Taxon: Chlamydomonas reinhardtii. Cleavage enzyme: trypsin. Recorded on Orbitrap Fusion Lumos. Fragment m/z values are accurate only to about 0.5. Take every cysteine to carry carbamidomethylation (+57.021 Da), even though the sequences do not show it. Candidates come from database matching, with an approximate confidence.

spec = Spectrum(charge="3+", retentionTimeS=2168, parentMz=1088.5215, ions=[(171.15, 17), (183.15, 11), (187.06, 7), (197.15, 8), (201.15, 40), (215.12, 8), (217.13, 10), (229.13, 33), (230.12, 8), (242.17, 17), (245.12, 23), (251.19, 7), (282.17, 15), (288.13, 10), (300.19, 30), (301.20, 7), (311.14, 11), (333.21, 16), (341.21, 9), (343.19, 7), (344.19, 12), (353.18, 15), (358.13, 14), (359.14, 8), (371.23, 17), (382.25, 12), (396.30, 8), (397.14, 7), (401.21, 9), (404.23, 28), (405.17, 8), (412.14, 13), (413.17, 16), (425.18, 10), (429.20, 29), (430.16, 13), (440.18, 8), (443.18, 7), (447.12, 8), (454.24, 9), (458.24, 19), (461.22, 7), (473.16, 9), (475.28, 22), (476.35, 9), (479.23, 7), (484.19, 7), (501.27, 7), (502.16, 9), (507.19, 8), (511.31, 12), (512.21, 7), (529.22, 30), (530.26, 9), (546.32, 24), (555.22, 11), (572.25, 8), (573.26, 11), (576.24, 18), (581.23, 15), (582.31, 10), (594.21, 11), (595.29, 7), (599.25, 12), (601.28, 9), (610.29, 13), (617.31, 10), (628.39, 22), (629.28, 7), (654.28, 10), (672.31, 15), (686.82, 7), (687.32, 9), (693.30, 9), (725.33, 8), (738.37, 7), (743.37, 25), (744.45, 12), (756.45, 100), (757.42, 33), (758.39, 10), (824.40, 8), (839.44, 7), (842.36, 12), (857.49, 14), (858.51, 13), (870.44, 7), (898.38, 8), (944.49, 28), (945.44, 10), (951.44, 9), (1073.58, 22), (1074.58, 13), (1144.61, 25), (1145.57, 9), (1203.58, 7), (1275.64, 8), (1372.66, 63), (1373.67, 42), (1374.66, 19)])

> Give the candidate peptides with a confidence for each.
AVAESAVDVESYVDELDVPMAESTPLAAAGEK
Assignment confidence: almost certain, 99%

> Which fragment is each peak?
  171.15 b2
  242.17 b3
  333.21 y3
  343.19 a4
  353.18 b4-H2O
  371.23 b4
  404.23 y4
  405.17 y4 isotope
  458.24 b5
  475.28 y5
  476.35 y5 isotope
  501.27 a6
  511.31 b6-H2O
  546.32 y6
  628.39 b7
  629.28 b7 isotope
  686.82 y14++
  725.33 b8-H2O
  738.37 y8-H2O
  743.37 b8
  744.45 b8 isotope
  756.45 y8
  757.42 y8 isotope
  824.40 b9-H2O
  842.36 b9
  857.49 y9
  944.49 y10
  945.44 y10 isotope
  1073.58 y11
  1074.58 y11 isotope
  1144.61 y12
  1145.57 y12 isotope
  1203.58 b12-H2O
  1275.64 y13
  1372.66 y14
  1373.67 y14 isotope

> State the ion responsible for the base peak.
The annotation at m/z 756.45 is y8, which stands for the last 8 residues (PLAAAGEK), charge 1+.

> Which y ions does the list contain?
y3, y4, y5, y6, y8, y9, y10, y11, y12, y13 and y14.

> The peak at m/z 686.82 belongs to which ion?
m/z 686.82 is identified as y14++, representing the last 14 residues (PMAESTPLAAAGEK), charge 2+.